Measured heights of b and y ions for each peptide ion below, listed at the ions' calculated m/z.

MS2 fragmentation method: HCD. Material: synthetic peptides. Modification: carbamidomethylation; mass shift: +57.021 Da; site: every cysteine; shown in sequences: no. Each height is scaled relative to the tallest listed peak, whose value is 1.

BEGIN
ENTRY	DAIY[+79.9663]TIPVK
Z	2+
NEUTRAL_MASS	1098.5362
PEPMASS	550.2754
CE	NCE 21
mass & Intensity & annotation \\
147.11 & 0.05 & y1 \\
187.07 & 0.17 & b2 \\
246.18 & 0.01 & y2 \\
300.16 & 0.19 & b3 \\
343.23 & 0.32 & y3 \\
456.32 & 0.07 & y4 \\
457.24 & 1.00 & y7++ \\
492.76 & 0.10 & y8++ \\
543.19 & 0.07 & b4 \\
557.37 & 0.10 & y5 \\
644.23 & 0.04 & b5 \\
757.32 & 0.05 & b6 \\
800.40 & 0.74 & y6 \\
913.48 & 0.20 & y7 \\
953.44 & 0.01 & b8 \\
END

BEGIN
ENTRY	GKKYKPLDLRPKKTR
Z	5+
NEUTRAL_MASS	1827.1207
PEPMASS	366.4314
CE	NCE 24
mass & Intensity & annotation \\
186.12 & 0.02 & b2 \\
202.63 & 0.01 & y3++ \\
276.17 & 0.04 & y2 \\
300.20 & 1.00 & y7+++ \\
303.19 & 0.04 & b5++ \\
315.21 & 0.01 & y5++ \\
393.26 & 0.01 & y6++ \\
404.26 & 0.02 & y3 \\
408.59 & 0.10 & y10+++ \\
449.80 & 0.02 & y7++ \\
465.77 & 0.34 & b8++ \\
475.63 & 0.01 & b12+++ \\
477.28 & 0.01 & b4 \\
507.31 & 0.02 & y8++ \\
563.86 & 0.02 & y9++ \\
END

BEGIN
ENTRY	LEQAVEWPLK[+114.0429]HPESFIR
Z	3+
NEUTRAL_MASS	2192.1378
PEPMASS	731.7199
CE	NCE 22
mass & Intensity & annotation \\
175.12 & 0.06 & y1 \\
243.13 & 0.43 & b2 \\
371.19 & 0.32 & b3 \\
374.70 & 0.07 & y6++ \\
442.23 & 0.35 & b4 \\
443.23 & 0.14 & y7++ \\
541.30 & 0.31 & b5 \\
651.35 & 0.71 & y5 \\
669.37 & 0.81 & y10++ \\
723.38 & 0.40 & b11++ \\
748.40 & 0.18 & y6 \\
762.41 & 0.95 & y11++ \\
826.93 & 1.00 & y12++ \\
856.42 & 0.10 & b7 \\
876.47 & 1.00 & y13++ \\
911.98 & 0.81 & y14++ \\
976.01 & 0.55 & y15++ \\
END

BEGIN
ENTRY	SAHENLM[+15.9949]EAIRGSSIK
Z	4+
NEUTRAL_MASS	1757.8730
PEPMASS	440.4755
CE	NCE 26
mass & Intensity & annotation \\
147.11 & 0.19 & y1 \\
159.08 & 0.04 & b2 \\
260.20 & 0.02 & y2 \\
270.11 & 0.01 & b5++ \\
296.14 & 0.06 & b3 \\
324.20 & 0.02 & y6++ \\
326.66 & 0.04 & b6++ \\
369.87 & 0.07 & y10+++ \\
400.17 & 0.02 & b7++ \\
407.56 & 0.12 & y11+++ \\
416.26 & 0.28 & y8++ \\
425.18 & 0.07 & b4 \\
480.78 & 1.00 & y9++ \\
491.28 & 0.01 & y5 \\
534.28 & 0.04 & y14+++ \\
539.22 & 0.39 & b5 \\
554.29 & 0.64 & y10++ \\
557.95 & 0.04 & y15+++ \\
647.38 & 0.01 & y6 \\
652.30 & 0.33 & b6 \\
799.34 & 0.01 & b7 \\
831.50 & 0.03 & y8 \\
END

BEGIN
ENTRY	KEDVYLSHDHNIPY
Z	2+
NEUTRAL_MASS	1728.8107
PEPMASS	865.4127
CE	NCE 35
mass & Intensity & annotation \\
182.08 & 0.05 & y1 \\
258.14 & 0.08 & b2 \\
279.13 & 1.00 & y2 \\
373.17 & 0.07 & b3 \\
472.24 & 0.06 & b4 \\
544.26 & 0.05 & b9++ \\
612.79 & 0.13 & b10++ \\
635.30 & 0.05 & b5 \\
669.81 & 0.30 & b11++ \\
726.35 & 0.06 & b12++ \\
748.39 & 0.04 & b6 \\
835.42 & 0.03 & b7 \\
972.48 & 0.04 & b8 \\
1087.51 & 0.11 & b9 \\
1095.52 & 0.03 & y9 \\
1224.56 & 0.04 & b10 \\
1338.61 & 0.09 & b11 \\
1451.69 & 0.04 & b12 \\
END

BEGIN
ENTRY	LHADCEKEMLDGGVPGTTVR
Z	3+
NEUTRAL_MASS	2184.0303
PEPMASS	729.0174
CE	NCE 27
mass & Intensity & annotation \\
251.15 & 0.35 & b2 \\
315.68 & 0.23 & y6++ \\
322.19 & 0.08 & b3 \\
492.22 & 0.08 & b8++ \\
533.30 & 0.04 & y5 \\
557.74 & 0.08 & b9++ \\
614.28 & 0.12 & b10++ \\
630.36 & 1.00 & y6 \\
671.79 & 0.12 & b11++ \\
726.29 & 0.08 & b6 \\
778.35 & 0.35 & b14++ \\
843.47 & 0.23 & y9 \\
932.43 & 0.08 & y17++ \\
958.50 & 0.27 & y10 \\
967.95 & 0.38 & y18++ \\
983.43 & 0.08 & b8 \\
1071.58 & 0.08 & y11 \\
1202.62 & 0.04 & y12 \\
1555.69 & 0.08 & b14 \\
END

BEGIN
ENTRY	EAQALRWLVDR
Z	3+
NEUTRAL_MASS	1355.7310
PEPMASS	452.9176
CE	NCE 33
mass & Intensity & annotation \\
175.12 & 0.46 & y1 \\
201.09 & 0.02 & b2 \\
290.15 & 0.08 & y2 \\
389.21 & 0.29 & y3 \\
422.74 & 0.27 & y6++ \\
479.29 & 0.42 & y7++ \\
502.30 & 0.13 & y4 \\
514.80 & 1.00 & y8++ \\
578.83 & 0.41 & y9++ \\
614.35 & 0.12 & y10++ \\
688.38 & 0.15 & y5 \\
END

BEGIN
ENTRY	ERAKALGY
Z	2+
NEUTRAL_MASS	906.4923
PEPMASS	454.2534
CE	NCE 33
mass & Intensity & annotation \\
182.08 & 0.99 & y1 \\
239.10 & 1.00 & y2 \\
278.66 & 0.11 & b5++ \\
286.15 & 0.10 & b2 \\
335.21 & 0.27 & b6++ \\
352.19 & 0.04 & y3 \\
357.19 & 0.04 & b3 \\
363.72 & 0.10 & b7++ \\
389.73 & 0.17 & y7++ \\
485.28 & 0.41 & b4 \\
556.32 & 0.76 & b5 \\
622.36 & 0.05 & y6 \\
669.40 & 0.76 & b6 \\
726.43 & 0.38 & b7 \\
END